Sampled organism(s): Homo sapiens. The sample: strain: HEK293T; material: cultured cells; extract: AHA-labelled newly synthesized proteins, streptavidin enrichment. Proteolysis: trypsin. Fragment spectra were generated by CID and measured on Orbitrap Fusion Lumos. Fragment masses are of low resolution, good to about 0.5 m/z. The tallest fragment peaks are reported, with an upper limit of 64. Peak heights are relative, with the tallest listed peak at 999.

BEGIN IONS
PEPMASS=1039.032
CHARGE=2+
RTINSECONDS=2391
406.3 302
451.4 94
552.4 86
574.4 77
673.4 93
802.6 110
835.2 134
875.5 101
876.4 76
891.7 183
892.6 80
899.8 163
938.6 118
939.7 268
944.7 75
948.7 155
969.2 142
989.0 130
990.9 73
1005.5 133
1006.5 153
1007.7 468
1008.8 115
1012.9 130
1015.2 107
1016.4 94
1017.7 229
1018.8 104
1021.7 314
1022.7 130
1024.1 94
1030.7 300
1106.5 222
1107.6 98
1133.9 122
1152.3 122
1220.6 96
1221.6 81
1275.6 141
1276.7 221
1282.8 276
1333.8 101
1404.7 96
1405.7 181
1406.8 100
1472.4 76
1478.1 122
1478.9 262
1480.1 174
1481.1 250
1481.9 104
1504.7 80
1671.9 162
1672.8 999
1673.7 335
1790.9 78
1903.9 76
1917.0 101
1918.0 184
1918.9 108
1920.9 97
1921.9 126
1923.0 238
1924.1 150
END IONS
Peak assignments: 875.5 is y7, 1275.6 is y11, 1404.7 is y12 +E, 1671.9 is y15 +PAV, 406.3 is b1 +(+304.21)-T, 574.4 is b3 +PA, 673.4 is b4 +V, 802.6 is b5 +E, 944.7 is a7
ID: (+304.21)-TPAVEGLTEAEEEELR 0.90
PTMs: a TMTpro tag on the N-terminus
Monoisotopic mass: 2076.0547 Da
Matched intensity: 11%
Bond coverage: 5 of 15
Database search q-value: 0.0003
Source protein: Tumor protein D54 (TPD52L2, O43399)
Organism: Homo sapiens
Neutral mass: 2076.049 Da
Order taken from the database: P2-A3, G6-E9, A10-R16